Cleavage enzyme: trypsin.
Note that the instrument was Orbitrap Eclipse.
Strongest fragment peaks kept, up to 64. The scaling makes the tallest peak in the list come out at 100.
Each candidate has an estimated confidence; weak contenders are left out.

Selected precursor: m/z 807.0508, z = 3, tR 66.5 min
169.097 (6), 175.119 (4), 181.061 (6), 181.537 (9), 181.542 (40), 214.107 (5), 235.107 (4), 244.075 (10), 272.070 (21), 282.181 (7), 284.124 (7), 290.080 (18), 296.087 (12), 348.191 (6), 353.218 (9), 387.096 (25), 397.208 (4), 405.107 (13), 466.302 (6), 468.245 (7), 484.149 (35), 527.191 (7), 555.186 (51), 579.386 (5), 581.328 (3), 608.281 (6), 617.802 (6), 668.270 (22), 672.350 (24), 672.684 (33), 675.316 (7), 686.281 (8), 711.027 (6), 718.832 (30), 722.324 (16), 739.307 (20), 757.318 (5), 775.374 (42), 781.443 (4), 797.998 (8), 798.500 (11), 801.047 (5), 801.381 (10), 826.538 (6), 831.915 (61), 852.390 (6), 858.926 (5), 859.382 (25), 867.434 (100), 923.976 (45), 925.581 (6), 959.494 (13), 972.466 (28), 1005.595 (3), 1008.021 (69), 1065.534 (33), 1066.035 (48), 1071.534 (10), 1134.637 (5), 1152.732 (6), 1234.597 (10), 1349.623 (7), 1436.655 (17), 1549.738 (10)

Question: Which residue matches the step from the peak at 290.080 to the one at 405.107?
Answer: Gap 115.027: aspartate (D), residue mass 115.027.

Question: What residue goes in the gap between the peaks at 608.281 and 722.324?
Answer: gap=114.043; residue=asparagine (N); residue mass=114.043

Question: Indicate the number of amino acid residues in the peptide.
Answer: A total of 21 residues.

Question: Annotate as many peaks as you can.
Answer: 175.119: y1 | 608.281: y5 | 722.324: y6 | 859.382: y7 | 972.466: y8 | 1071.534: y9 | 1234.597: y10 | 617.802: y10^2+ | 1349.623: y11 | 675.316: y11^2+ | 1436.655: y12 | 718.832: y12^2+ | 1549.738: y13 | 775.374: y13^2+ | 831.915: y14^2+ | 867.434: y15^2+ | 923.976: y16^2+ | 959.494: y17^2+ | 1008.021: y18^2+ | 672.350: y18^3+ | 1065.534: y19^2+ | 290.080: b2 | 405.107: b3 | 686.281: b6 | 757.318: b7 | 858.926: y15-NH3^2+ | 272.070: b2-H2O | 387.096: b3-H2O | 484.149: b4-H2O | 555.186: b5-H2O | 668.270: b6-H2O | 739.307: b7-H2O | 852.390: b8-H2O | 801.047: parent-H2O^3+ | 801.381: parent-NH3^3+ | 169.097: internal-PA | 282.181: internal-PAL | 284.124: internal-DPA | 353.218: internal-PALA | 397.208: internal-DPAL | 466.302: internal-PALAL | 579.386: internal-PALALL | 672.684: y18^3+ 13C | 1066.035: y19^2+ 13C

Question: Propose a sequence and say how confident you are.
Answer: EC[Carbamidomethyl]DPALALLSDYVLHNSNTMR
Probability correct: 0.99